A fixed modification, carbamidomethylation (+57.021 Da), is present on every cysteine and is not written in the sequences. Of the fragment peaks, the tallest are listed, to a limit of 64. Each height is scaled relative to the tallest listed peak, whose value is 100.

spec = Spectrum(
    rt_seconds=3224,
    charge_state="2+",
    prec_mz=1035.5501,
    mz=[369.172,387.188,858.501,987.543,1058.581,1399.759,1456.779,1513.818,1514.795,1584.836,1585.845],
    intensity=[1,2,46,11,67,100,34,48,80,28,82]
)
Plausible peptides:
- SLADVAGGPMIAEPASTILTR	highly likely
Mods: none
Elemental formula: C89H152N24O30S
Theoretical neutral mass: 2069.0827 Da
Error: +1.4 ppm
Intensity explained: 58%
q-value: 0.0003
From protein: Peptide ABC transporter, substrate-binding lipoprotein (bldKB, A0AAI8ZGW7)
Protein's organism: Clavibacter nebraskensis
Neutral mass: 2069.086 Da
Fragment assignments:
mz,ion
369.172,b4-H2O
387.188,b4
858.501,y8
987.543,y9
1058.581,y10
1399.759,y13
1456.779,y14
1584.836,y16

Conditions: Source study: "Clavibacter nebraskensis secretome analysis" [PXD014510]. Sample source (organism): Clavibacter nebraskensis NCPPB 2581. The sample: material: bacterial secretome; strain: DOAB232 (weakly aggressive); medium: tomato xylem sap (non-host). Digestion enzyme: trypsin. Data acquired on Q Exactive.